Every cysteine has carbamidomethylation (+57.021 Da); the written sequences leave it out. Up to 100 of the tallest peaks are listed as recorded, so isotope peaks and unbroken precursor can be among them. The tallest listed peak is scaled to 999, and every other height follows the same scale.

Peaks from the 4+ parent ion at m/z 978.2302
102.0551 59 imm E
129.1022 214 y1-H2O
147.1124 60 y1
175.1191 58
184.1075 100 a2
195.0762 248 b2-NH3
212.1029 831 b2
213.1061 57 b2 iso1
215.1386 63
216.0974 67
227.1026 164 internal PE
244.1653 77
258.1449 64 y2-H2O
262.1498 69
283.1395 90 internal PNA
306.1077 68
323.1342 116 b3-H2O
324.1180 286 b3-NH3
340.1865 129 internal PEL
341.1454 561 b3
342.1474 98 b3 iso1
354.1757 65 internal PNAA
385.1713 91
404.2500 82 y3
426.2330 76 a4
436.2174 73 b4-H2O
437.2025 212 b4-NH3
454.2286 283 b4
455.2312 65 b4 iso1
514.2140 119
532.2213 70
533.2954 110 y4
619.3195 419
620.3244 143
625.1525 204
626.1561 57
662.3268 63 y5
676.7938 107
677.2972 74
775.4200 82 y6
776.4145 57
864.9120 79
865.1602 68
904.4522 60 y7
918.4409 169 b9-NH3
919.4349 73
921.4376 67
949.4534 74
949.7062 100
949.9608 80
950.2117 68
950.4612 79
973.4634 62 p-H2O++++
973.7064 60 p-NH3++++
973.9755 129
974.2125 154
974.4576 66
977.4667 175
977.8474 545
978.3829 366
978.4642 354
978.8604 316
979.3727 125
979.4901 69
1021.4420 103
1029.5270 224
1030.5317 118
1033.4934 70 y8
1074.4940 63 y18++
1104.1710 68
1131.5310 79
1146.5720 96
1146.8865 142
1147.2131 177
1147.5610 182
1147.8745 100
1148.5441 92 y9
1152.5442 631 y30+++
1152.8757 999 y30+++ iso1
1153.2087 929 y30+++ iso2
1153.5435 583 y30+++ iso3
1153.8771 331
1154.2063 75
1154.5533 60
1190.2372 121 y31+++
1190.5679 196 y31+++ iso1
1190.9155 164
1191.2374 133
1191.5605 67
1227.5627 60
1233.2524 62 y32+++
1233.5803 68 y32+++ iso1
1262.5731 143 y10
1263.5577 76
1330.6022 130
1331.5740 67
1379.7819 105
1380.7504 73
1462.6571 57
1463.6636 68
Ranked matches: {"NPELPNAAQAQKEEQLKIDEAESLNDEELEEKEK picked at isotope +1": "likely"}
Measured neutral mass: 3908.892 Da (M+1 peak)

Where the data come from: The sample under study is from Homo sapiens. Peptides were produced with trypsin as the protease. Ions fragmented via HCD.